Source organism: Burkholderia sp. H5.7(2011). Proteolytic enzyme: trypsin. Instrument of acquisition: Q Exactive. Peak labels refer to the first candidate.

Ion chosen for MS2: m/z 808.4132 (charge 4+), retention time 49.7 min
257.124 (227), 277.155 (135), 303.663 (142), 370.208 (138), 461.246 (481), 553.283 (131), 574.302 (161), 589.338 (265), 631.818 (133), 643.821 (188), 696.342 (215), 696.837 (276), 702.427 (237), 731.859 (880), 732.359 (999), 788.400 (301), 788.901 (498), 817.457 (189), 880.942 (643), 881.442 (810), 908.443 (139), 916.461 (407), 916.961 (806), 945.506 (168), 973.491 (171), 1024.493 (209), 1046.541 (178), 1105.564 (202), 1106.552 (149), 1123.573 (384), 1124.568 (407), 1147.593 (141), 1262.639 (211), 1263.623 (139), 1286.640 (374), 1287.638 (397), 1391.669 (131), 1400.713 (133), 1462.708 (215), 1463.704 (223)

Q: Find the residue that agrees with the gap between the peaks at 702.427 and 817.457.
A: The spacing of 115.030 matches aspartate (D), whose residue mass is 115.027.

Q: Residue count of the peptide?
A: Length: 30 residues.

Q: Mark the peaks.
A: 461.246 y4 | 589.338 y5 | 702.427 y6 | 817.457 y7 | 945.506 y8 | 1046.541 y9 | 1147.593 y10 | 574.302 y10++ | 1262.639 y11 | 631.818 y11++ | 1391.669 y12 | 696.342 y12++ | 1462.708 y13 | 731.859 y13++ | 788.400 y14++ | 880.942 y16++ | 916.461 y17++ | 1400.713 y26++ | 1024.493 b10 | 1123.573 b11 | 1286.640 b12 | 643.821 b12++ | 1105.564 b11-H2O | 1106.552 b11-NH3 | 553.283 b11-H2O++ | 257.124 internal AGQ | 277.155 internal YL | 370.208 internal LAGQ | 732.359 y13++ isotope | 788.901 y14++ isotope | 881.442 y16++ isotope | 916.961 y17++ isotope | 1124.568 b11 isotope | 1287.638 b12 isotope | 1463.704 y13 isotope

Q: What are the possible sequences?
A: LSETAIHNGTVYLAGQIAEDTTQDIKGQTR [almost certain, 99%]

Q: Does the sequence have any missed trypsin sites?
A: 1 in total, after K26.

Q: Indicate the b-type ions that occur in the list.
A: b10, b11 and b12.

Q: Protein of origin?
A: Aminoacrylate peracid reductase (VL15_06335, A0A0J5X2E1, Burkholderia cepacia), residues 12 to 41 (shared; other genes: 2).